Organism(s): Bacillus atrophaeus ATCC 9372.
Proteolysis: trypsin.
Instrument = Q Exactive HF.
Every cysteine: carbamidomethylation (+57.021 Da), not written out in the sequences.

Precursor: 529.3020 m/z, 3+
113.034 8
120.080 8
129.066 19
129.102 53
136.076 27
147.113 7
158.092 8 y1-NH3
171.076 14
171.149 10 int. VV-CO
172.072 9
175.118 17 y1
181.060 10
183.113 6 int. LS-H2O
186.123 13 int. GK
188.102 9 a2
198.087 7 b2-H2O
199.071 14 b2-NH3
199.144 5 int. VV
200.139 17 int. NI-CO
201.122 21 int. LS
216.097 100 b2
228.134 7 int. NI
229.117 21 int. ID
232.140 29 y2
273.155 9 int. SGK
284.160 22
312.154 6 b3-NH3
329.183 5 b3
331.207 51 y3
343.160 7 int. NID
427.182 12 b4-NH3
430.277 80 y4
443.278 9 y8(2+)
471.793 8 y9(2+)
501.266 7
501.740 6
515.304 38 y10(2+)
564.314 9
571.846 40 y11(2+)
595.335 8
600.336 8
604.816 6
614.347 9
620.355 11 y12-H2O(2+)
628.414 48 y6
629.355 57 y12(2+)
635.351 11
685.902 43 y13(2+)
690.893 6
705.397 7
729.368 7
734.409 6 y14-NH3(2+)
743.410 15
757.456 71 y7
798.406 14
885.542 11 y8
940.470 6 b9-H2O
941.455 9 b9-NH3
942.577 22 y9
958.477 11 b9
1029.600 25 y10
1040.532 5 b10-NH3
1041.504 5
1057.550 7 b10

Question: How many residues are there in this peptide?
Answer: Its length is 15 residues.

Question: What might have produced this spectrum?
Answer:
  TNIDLSGKEVVVVGR, probability 0.99

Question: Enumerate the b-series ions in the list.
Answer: b2, b3, b9 and b10.